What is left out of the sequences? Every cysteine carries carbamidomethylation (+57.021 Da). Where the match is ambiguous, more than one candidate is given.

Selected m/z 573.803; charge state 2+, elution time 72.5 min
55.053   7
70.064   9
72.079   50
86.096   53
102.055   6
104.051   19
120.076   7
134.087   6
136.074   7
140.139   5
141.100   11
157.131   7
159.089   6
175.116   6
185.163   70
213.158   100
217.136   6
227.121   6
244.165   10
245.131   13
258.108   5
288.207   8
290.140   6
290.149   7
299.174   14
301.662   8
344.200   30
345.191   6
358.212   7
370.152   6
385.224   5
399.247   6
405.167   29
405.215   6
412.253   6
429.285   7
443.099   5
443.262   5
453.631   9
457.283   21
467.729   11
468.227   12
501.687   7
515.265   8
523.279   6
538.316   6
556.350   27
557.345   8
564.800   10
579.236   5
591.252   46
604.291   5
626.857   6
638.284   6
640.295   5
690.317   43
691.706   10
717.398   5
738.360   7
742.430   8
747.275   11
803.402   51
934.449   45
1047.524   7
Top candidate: VLMLVWDDR
Conf.: very high, 99%
PTMs: none; Elemental formula: C52H83N13O14S; Calculated monoisotopic mass: 1145.5903 Da; Bond coverage: 8 of 8; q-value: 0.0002; Neutral mass: 1145.591 Da; Order taken from the database: none
What each peak is: imm(V) (72.079) | imm(L/I) (86.096) | imm(M) (104.051) | y1 (175.116) | a2 (185.163) | b2 (213.158) | int. LM-CO (217.136) | int. LM (245.131) | y2 (290.149) | b3 (344.200) | int. LML (358.212) | y3 (405.167) | a4 (429.285) | b4 (457.283) | y7^2 (467.729) | y7^2 iso1 (468.227) | y8-H2O^2 (515.265) | b5 (556.350) | precursor-H2O^2 (564.800) | y4 (591.252) | y5 (690.317) | b6 (742.430) | y6 (803.402) | y7 (934.449) | y8 (1047.524)

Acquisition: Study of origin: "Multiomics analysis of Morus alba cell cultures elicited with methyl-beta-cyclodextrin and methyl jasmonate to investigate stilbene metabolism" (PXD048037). The sample is from Morus alba. Digestion: trypsin. Acquisition details: instrument 6550 iFunnel Q-TOF LC/MS, fragmentation CID.